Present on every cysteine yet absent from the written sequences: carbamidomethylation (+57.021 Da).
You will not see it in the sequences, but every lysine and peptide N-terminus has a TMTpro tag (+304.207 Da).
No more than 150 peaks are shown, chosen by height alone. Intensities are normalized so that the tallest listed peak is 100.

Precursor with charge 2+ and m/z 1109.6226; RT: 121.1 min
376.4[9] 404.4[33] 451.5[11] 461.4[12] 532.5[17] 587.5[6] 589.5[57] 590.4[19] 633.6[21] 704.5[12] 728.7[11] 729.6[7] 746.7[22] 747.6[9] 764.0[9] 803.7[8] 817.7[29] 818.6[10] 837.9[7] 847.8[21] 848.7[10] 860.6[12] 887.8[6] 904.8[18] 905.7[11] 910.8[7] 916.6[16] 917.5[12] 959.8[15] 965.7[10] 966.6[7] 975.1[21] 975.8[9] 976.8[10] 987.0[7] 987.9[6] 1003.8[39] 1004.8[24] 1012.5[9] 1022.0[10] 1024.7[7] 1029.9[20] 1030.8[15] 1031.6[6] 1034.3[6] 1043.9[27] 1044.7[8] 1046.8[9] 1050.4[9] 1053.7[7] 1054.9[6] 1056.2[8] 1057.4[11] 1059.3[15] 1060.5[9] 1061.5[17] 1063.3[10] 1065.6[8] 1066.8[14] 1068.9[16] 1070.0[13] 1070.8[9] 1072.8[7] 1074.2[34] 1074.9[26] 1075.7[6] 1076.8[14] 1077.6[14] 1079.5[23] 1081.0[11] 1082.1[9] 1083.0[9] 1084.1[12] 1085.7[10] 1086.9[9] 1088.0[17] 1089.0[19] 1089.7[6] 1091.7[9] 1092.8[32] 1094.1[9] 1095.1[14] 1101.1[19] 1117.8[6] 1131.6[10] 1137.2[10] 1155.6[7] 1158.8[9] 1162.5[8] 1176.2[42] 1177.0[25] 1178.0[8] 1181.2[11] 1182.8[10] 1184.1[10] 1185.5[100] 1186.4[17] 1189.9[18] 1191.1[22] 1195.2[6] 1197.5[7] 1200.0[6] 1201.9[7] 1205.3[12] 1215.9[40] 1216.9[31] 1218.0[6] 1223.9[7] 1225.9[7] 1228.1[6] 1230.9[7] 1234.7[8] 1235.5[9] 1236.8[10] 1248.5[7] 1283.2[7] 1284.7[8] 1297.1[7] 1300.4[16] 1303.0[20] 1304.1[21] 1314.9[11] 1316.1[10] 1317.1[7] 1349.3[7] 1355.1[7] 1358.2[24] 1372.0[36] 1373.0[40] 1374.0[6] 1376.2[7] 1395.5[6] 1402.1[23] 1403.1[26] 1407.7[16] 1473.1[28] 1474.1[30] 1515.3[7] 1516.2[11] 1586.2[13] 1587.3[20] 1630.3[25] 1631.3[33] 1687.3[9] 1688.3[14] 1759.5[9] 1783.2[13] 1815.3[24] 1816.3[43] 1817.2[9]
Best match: VGATLTGVGELVLDNNSVR (confidence 99%)
Mods: only the fixed ones
Formula: C89[13C]7H165N25[15N]2O32
Precursor mass error: +0.8 ppm
Cleavages seen: 14 of 18
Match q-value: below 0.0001
Source protein: Mitochondrial ubiquitin ligase activator of NFKB 1 (MUL1, Q969V5)
Organism: Homo sapiens
Precursor neutral mass: 2217.231 Da
Order not fixed by the main ion series: N15-R19
Fragment annotation:
376.4,a1
404.4,b1
461.4,b2
532.5,b3
589.5,y5
590.4,y5 iso1
633.6,b4
704.5,y6
728.7,b5-H2O
729.6,b5-H2O iso1
746.7,b5
747.6,b5 iso1
817.7,y7
818.6,y7 iso1
847.8,b6
848.7,b6 iso1
904.8,b7
905.7,b7 iso1
916.6,y8
917.5,y8 iso1
975.8,a8
1003.8,b8
1004.8,b8 iso1
1029.9,y9
1030.8,y9 iso1
1101.1,precursor-H2O 2+
1158.8,y10
1189.9,b10
1215.9,y11
1216.9,y11 iso1
1303.0,b11
1314.9,y12
1316.1,y12 iso1
1355.1,y13-NH3
1372.0,y13
1402.1,b12
1473.1,y14
1474.1,y14 iso1
1515.3,b13
1586.2,y15
1630.3,b14
1687.3,y16
1815.3,y18

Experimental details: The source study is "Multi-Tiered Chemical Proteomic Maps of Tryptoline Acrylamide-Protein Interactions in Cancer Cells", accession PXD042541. Derived from Homo sapiens. The sample: strain: Ramos; material: cells. The proteins underwent trypsin digestion. These are CID spectra. Fragment m/z values are accurate only to about 0.5.